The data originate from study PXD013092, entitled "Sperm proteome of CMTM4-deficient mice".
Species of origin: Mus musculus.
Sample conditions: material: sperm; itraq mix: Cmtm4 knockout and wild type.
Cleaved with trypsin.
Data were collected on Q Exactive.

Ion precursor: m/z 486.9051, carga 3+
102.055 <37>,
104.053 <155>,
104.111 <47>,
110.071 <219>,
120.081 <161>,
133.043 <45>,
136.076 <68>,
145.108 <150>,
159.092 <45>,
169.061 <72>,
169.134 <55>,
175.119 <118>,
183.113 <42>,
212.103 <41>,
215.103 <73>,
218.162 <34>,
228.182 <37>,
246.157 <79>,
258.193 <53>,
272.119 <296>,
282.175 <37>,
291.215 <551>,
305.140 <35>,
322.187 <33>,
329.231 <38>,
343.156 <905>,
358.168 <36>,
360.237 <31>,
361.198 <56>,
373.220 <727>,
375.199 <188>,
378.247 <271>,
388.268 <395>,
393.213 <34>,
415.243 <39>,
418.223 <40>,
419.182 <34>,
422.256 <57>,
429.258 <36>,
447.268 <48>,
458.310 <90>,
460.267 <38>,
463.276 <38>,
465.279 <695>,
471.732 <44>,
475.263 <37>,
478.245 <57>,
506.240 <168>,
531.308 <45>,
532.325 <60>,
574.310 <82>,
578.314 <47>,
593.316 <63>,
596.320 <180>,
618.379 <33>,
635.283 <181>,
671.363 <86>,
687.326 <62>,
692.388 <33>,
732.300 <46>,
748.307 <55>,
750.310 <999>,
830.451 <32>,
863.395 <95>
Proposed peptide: [+144.1021]-TEMEDLMSSK[+144.1021] (confidence 0.99)
Mods: an iTRAQ 4-plex tag on the N-terminus and an iTRAQ 4-plex tag on K10 | Chemical formula: C54[13C]6H103N13[15N]2O22S2 | Monoisotopic mass: 1457.6986 Da | Mass error: -3.5 ppm | Organism: Mus musculus | Precursor neutral mass: 1457.693 Da | Stretches of unproven order: none
Matched peaks:
y1	291.215
y2	378.247
y3	465.279
y4	596.320
b1	246.157
b2	375.199
b3	506.240
b4	635.283
b5	750.310
b6	863.395
y2-H2O	360.237
y3-H2O	447.268
y4-H2O	578.314
b5-H2O	732.300
a1	218.162
a3	478.245
imm E	102.055
imm M	104.053
tag ion	145.108